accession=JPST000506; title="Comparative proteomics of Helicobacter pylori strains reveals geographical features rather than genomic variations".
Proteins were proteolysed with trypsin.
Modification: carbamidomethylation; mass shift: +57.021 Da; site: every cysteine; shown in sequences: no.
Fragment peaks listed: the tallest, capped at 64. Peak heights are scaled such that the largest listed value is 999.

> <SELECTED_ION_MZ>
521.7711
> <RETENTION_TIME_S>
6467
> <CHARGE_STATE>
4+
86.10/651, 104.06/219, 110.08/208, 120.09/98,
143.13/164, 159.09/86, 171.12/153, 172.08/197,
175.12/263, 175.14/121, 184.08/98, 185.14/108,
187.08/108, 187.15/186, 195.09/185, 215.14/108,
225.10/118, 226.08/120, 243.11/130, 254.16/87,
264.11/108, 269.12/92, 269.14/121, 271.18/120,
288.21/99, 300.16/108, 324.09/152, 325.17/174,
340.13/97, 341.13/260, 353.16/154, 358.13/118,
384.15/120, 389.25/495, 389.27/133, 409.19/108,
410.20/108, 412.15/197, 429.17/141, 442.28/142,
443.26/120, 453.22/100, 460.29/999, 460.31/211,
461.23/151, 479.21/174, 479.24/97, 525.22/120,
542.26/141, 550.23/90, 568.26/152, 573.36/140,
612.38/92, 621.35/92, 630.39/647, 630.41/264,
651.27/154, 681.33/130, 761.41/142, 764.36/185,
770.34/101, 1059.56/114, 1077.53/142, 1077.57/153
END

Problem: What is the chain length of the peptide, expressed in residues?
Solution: Length: 22 residues.

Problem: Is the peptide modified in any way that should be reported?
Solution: No, none to report.

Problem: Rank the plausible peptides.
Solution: NGADALISAGHSGATMGLATLR (firm, 99%)

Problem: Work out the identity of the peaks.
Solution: 175.12 = y1, 288.21 = y2, 389.25 = y3, 460.29 = y4, 573.36 = y5, 630.39 = y6, 761.41 = y7, 1077.57 = y11, 172.08 = b2, 243.11 = b3, 358.13 = b4, 429.17 = b5, 542.26 = b6, 271.18 = y2-NH3, 442.28 = y4-H2O, 443.26 = y4-NH3, 612.38 = y6-H2O, 1059.56 = y11-H2O, 225.10 = b3-H2O, 226.08 = b3-NH3, 340.13 = b4-H2O, 412.15 = b5-NH3, 525.22 = b6-NH3, 1077.53 = b12-NH3, 195.09 = int GH, 215.14 = int TL, 353.16 = int SAGH

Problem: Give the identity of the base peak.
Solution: It is y4 at m/z 460.29: the last 4 residues (ATLR), charge 1+.